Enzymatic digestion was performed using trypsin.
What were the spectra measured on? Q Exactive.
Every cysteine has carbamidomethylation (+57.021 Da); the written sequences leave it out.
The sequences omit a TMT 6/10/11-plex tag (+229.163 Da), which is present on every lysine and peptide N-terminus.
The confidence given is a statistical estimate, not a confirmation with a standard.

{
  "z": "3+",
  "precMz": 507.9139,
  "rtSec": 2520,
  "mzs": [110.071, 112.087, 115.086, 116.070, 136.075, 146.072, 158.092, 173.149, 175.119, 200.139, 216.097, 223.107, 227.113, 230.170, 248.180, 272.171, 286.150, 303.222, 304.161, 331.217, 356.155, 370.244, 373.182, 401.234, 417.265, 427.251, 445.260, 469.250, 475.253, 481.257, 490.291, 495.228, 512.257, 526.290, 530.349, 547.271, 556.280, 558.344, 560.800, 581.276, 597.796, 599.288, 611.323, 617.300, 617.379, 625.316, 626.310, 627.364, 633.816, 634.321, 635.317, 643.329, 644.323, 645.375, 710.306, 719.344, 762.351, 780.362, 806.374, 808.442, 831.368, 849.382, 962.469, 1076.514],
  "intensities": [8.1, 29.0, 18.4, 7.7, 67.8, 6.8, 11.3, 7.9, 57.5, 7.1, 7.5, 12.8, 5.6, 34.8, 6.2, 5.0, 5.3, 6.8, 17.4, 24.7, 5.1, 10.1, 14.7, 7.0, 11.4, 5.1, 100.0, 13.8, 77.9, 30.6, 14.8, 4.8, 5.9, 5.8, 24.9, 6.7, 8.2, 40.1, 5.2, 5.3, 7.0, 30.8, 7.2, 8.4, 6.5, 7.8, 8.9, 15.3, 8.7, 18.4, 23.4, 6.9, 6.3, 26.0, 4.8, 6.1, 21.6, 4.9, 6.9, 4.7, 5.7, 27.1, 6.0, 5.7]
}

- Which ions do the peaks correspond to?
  {"y1 +R": 175.119, "y2 +E": 304.161, "b1 +T": 331.217, "b2 +N": 445.260, "b3 +L": 558.344, "b4 +S": 645.375, "b5 +Y": 808.442, "b7 2+ +SR": 526.290, "y1-NH3": 158.092, "y2-H2O": 286.150, "y3-H3PO4": 373.182, "y9-H3PO4 2+": 547.271, "b2-H2O": 427.251, "b4-H2O": 627.364, "b8-H3PO4 2+": 560.800, "b9-H3PO4 2+": 625.316, "a1": 303.222, "a2": 417.265, "a3": 530.349, "a4": 617.379, "precursor-H3PO4 3+": 475.253, "immonium R-NH3": 112.087, "immonium Y": 136.075, "tag ion": 230.170}

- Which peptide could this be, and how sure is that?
  TNLSYSRS[Phospho]ER
Conf.: strong, 90%
Other possibilities: TNLS[Phospho]YSRSER - very weak, 5%